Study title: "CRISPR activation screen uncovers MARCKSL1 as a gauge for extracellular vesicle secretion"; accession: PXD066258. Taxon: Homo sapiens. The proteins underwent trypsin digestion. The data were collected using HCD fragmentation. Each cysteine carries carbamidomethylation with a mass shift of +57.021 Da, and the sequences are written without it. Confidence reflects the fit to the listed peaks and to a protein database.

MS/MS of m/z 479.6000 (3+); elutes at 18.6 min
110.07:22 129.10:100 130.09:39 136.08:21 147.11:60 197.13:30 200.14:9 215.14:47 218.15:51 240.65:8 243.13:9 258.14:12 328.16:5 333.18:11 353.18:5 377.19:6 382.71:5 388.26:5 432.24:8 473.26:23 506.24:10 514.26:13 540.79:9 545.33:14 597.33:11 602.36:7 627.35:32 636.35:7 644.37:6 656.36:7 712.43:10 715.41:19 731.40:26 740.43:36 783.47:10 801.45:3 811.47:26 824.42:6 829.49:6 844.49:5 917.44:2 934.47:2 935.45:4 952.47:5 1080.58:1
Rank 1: HKELQQQLVDAK, probability 99%
Chemical formula: C62H105N19O20
Calculated mass: 1435.7783 Da
Mass error: -0.1 ppm
Share of listed intensity explained: 46%
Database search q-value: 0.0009
Taxon: Homo sapiens
Observed mass: 1435.778 Da
Order not shown by the fragments: H1-Q5
Annotation:
- y(1), 147.11
- y(2), 218.15
- y(3), 333.18
- y(4), 432.24
- y(5), 545.33
- y(7), 801.45
- b(5), 636.35
- b(6)²⁺, 382.71
- y(1)-H2O, 129.10
- y(1)-NH3, 130.09
- y(2)-H2O, 200.14
- y(6)-NH3, 656.36
- b(3)-H2O, 377.19
- imm H, 110.07